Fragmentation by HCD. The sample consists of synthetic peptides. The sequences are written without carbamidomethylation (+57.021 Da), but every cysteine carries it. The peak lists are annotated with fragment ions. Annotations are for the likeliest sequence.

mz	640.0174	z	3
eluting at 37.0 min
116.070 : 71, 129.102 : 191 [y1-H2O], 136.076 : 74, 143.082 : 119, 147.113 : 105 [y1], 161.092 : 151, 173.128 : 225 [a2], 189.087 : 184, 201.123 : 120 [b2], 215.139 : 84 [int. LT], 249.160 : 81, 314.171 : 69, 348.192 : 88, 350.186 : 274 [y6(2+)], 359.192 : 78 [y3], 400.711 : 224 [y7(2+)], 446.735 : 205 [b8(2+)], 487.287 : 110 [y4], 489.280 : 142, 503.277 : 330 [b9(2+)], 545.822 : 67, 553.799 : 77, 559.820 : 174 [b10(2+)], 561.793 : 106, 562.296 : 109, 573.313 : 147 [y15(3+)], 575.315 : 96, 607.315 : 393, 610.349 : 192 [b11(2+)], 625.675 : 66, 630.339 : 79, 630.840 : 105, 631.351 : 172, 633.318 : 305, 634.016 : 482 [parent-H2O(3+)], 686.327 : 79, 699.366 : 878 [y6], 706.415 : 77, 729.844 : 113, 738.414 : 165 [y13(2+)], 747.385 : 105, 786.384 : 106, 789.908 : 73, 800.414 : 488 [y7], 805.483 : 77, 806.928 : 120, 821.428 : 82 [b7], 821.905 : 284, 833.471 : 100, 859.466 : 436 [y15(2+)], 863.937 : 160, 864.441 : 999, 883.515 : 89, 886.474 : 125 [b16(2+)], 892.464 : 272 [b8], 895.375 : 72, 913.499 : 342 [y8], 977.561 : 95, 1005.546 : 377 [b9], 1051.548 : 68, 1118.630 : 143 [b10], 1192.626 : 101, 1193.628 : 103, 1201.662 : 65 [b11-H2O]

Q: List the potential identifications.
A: SLNQHLQALLTPDKPDK (confidence 0.99)